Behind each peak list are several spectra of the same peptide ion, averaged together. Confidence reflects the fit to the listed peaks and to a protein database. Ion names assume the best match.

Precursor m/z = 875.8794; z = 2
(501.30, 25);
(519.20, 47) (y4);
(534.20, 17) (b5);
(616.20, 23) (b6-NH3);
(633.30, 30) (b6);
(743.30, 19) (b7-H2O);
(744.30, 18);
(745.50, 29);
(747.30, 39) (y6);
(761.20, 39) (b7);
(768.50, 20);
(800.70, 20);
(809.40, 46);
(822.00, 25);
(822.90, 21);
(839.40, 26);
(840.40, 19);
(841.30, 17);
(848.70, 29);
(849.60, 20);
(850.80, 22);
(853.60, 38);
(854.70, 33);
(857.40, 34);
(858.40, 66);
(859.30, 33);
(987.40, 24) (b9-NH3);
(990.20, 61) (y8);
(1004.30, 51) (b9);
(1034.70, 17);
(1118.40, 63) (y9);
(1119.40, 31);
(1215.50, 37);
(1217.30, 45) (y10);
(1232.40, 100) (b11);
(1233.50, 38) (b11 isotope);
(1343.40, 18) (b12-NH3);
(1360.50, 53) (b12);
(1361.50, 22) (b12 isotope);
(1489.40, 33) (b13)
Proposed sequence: TNNGFVQNEDIQEQD (prob. 0.99)
Molecular formula: C71H107N21O31
Calculated mass: 1749.7442 Da
Bond coverage: 7 of 14
Protein match: Amino acid transporter heavy chain SLC3A1 (Slc3a1, Q64319)

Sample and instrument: Sample source (organism): Rattus norvegicus. Fragmentation was done with CID. The fragment scans are low resolution (about ±0.5 m/z).